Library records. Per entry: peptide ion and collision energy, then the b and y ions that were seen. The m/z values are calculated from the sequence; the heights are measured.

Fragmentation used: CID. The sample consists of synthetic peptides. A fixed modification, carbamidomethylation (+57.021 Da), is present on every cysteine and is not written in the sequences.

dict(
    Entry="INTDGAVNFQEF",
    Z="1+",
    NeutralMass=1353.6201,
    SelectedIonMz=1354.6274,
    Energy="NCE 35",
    peak_mz=np.array([1241.543,1189.548,1127.500,1060.506,1026.453,932.447,911.426,854.404,785.379,783.367,684.299,671.336,572.267,570.256,444.209,423.187]),
    rel=np.array([4,100,20,30,27,30,20,4,15,16,18,14,1,2,2,2]),
    label=["y11","b11","y10","b10","y9","b9","y8","y7","b8","y6","y5","b7","b6","y4","b4","y3"]
)

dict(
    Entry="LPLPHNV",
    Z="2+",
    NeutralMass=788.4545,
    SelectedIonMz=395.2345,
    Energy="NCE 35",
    peak_mz=np.array([676.378,672.383,579.325,558.340,466.241,369.188,338.692,336.695,324.228,290.166,232.129,211.144]),
    rel=np.array([16,2,24,7,21,5,100,10,7,12,4,15]),
    label=["y6","b6","y5","b5","y4","y3","y6(2+)","b6(2+)","b3","y5(2+)","y2","b2"]
)

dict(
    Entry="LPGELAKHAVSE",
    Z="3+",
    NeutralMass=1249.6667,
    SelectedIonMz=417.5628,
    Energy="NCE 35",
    peak_mz=np.array([741.389,670.352,581.329,569.299,552.314,542.257,520.772,508.798,492.261,459.264,427.740,397.208,235.092,211.144,148.060]),
    rel=np.array([1,2,1,100,35,2,75,48,1,3,4,4,19,5,4]),
    label=["y7","y6","b6","y11(2+)","b11(2+)","y5","y10(2+)","b10(2+)","y9(2+)","b9(2+)","y8(2+)","b4","y2","b2","y1"]
)

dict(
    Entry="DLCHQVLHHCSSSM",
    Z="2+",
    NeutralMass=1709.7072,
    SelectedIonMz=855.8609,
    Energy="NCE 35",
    peak_mz=np.array([1482.604,1322.573,1300.567,1185.514,1140.537,1057.455,1003.478,958.387,866.419,845.303,798.347,781.335,753.335,741.805,737.819,708.244,694.303,661.790,654.266,650.787,593.261,571.185,526.208,502.243,411.154,389.149]),
    rel=np.array([1,17,3,15,52,42,86,60,56,39,63,19,80,43,13,100,19,36,50,34,6,38,18,1,3,6]),
    label=["y12","y11","b10","y10","b9","y9","b8","y8","b7","y7","y13(2+)","b13(2+)","b6","y12(2+)","b12(2+)","y6","b11(2+)","y11(2+)","b5","b10(2+)","y10(2+)","y5","b4","b8(2+)","y4","b3"]
)

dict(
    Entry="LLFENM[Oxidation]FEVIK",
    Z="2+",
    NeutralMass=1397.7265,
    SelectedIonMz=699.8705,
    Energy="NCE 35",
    peak_mz=np.array([1252.628,1172.566,1139.544,1040.476,1025.497,911.433,896.455,782.412,764.365,643.328,635.376,617.329,586.786,513.252,503.286,488.308,448.731,374.244,359.265,260.197,227.175]),
    rel=np.array([7,25,5,3,14,2,22,5,2,6,6,2,100,1,3,4,1,2,4,3,4]),
    label=["b10","y9","b9","b8","y8","b7","y7","y6","b6","y10(2+)","y5","b5","y9(2+)","y8(2+)","b4","y4","y7(2+)","b3","y3","y2","b2"]
)

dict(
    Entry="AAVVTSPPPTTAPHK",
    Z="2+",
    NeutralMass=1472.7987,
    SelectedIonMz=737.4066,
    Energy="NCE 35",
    peak_mz=np.array([1232.663,1133.595,1093.589,1032.547,1022.552,945.515,848.462,751.410,666.370,616.835,567.301,529.298,516.777,473.261,452.262,442.266,424.735,381.224,341.218,242.150]),
    rel=np.array([1,19,9,22,2,100,8,1,3,6,2,12,2,5,2,3,2,8,3,3]),
    label=["y12","y11","b12","y10","b11","y9","y8","y7","y13(2+)","y12(2+)","y11(2+)","b6","y10(2+)","y9(2+)","y4","b5","y8(2+)","y3","b4","b3"]
)

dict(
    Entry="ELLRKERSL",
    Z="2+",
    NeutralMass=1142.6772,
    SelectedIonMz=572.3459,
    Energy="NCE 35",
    peak_mz=np.array([769.457,640.414,632.373,512.319,507.825,506.799,504.278,463.283,451.283,394.741,375.235,243.134]),
    rel=np.array([22,12,28,12,100,91,9,56,19,3,31,6]),
    label=["b6","b5","y5","b4","y8(2+)","b8(2+)","y4","b7(2+)","y7(2+)","y6(2+)","y3","b2"]
)